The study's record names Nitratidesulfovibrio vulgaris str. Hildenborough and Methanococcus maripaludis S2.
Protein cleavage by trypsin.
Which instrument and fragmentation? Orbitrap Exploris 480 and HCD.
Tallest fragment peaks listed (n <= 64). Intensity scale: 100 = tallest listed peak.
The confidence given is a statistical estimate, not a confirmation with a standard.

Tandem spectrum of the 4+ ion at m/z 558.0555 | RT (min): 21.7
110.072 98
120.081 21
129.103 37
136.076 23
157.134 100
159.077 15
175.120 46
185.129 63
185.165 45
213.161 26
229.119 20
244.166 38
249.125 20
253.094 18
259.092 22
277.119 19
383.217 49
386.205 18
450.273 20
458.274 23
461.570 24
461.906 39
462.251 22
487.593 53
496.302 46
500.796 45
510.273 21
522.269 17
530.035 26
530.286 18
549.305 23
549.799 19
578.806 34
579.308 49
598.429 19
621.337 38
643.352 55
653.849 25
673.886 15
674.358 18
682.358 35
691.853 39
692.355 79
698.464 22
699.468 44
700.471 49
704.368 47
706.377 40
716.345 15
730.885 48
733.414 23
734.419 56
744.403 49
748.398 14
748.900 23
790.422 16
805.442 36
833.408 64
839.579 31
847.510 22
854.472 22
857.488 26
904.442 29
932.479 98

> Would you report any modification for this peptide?
None to report.

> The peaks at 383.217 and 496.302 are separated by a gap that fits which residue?
Peak-to-peak difference 113.085; matches leucine or isoleucine (L/I), residue mass 113.084.

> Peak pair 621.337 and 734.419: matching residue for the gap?
Peak-to-peak difference 113.082; matches leucine or isoleucine (L/I), residue mass 113.084.

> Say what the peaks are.
175.120 y1 +R
383.217 y3 +AH
496.302 y4 +L
805.442 y7 +ATH
510.273 y9^2+ +DV
578.806 y10^2+ +H
386.205 y10^3+
691.853 y12^2+ +PE
461.570 y12^3+
854.472 y15^2+ +VIL
522.269 b5
621.337 b6 +V
734.419 b7 +I
847.510 b8 +L
748.398 b14^2+
110.072 imm(H)
461.906 y12^3+ 13C
748.900 b14^2+ 13C

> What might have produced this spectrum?
LGVDHVILPEHDVATHLAHR
Conf.: 98%

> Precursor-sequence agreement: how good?
That is an error of +5.1 ppm, since the calculated m/z is 558.0526.

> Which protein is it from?
Potassium uptake protein TrkA, putative (DVU_0412, Q72F06, Nitratidesulfovibrio vulgaris), residues 115 to 134.

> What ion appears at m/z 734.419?
The peak at m/z 734.419 is assigned to b7, which represents the first 7 residues (LGVDHVI), charge 1+.

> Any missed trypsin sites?
Missed sites: 0.